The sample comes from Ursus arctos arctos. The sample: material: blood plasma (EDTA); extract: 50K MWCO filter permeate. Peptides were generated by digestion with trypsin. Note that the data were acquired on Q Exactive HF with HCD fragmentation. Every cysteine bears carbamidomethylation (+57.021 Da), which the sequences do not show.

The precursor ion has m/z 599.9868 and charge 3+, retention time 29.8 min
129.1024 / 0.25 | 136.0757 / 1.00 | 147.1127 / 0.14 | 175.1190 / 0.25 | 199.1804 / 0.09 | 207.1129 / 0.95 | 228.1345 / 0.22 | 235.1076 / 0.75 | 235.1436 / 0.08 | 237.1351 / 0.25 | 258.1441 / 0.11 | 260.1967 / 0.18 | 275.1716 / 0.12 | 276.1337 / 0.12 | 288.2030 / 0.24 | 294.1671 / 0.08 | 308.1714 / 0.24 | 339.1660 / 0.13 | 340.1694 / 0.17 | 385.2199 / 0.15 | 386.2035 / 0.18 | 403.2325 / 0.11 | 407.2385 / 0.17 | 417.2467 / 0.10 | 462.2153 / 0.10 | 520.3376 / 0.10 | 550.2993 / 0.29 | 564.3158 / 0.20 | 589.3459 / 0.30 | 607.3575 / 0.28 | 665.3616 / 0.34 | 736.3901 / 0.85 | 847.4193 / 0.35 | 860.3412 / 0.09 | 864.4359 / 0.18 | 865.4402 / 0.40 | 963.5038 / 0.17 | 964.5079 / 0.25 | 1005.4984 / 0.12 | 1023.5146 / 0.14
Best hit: VHAVLSPAGTEATFELR
Confidence: 0.99
Mods: none
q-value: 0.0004
Precursor neutral mass: 1796.939 Da
Stretches of unproven order: V1-H2, L5-S6, P7-A8, G9-T10
What each peak is: y1 (175.12) | b2 (237.14) | y2 (288.20) | b3 (308.17) | b4 (407.24) | y3 (417.25) | y4 (564.32) | b6-18 (589.35) | b6 (607.36) | y5 (665.36) | y6 (736.39) | y7-18 (847.42) | y7 (865.44) | y9-18 (1005.50) | y9 (1023.51)